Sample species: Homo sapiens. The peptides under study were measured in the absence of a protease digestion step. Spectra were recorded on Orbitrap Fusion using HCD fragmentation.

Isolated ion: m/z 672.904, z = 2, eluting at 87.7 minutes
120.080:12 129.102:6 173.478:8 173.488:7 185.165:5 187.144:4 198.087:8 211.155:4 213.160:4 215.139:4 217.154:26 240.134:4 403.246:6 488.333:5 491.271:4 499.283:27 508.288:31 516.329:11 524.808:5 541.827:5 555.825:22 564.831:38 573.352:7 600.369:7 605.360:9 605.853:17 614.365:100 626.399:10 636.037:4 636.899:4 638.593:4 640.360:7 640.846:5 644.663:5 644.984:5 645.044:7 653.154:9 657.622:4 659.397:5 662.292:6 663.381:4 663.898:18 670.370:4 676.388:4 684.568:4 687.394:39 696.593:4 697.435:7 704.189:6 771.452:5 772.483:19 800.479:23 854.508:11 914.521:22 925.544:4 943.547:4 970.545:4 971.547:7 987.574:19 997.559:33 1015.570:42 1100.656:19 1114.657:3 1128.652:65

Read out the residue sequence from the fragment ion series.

Converting the precursor at m/z 672.904 (2+) to neutral mass gives 1343.793 Da.

b ions in order from the N-terminus, measured from a proton (1.007):
b ion 403.246: +402.239 = unidentified residues
b ion 516.329: +113.083 = L/I
b ion 573.352: +57.023 = G
b ion 687.394: +114.042 = N
b ion 800.479: +113.085 = L/I
b ion 914.521: +114.042 = N
b ion 1015.570: +101.049 = T
b ion 1128.652: +113.082 = L/I
Delta (MH+ - H2O - last b): 198.14 = maybe V + V

So far the sequence reads [gap 402.239]LGNLNTL[gap 198.14], with masses in place of the unread parts. L is written for L/I.

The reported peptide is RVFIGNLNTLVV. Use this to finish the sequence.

RVF accounts for the 402.239 gap (calc. 402.238).
VV accounts for the 198.14 gap (calc. 198.137).
Calculated mass 1343.793 Da; observed 1343.793 Da.

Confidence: 99%
Peak assignments:
- 614.365: b(11)^2
- 1128.652: b(10)
- 1015.570: b(9)
- 687.394: b(6)
- 564.831: b(10)^2
- 997.559: b(9)-18
- 508.288: b(9)^2
- 499.283: b(9)-18^2
- 217.154: y(2)
- 800.479: b(7)
- 555.825: b(10)-18^2
- 914.521: b(8)
- 1100.656: a(10)
- 987.574: a(9)
- 772.483: a(7)
- 663.898: precursor-18^2
- 605.853: b(11)-17^2
- 120.080: immonium F
- 516.329: b(4)
- 605.360: b(11)-18^2
- 573.352: b(5)
- 403.246: b(3)
- 185.165: internal LV-28
- 488.333: a(4)
- 659.397: a(6)
- 187.144: internal TL-28
- 670.370: b(6)-17
- 213.160: internal LV
- 925.544: y(9)-17
- 215.139: internal TL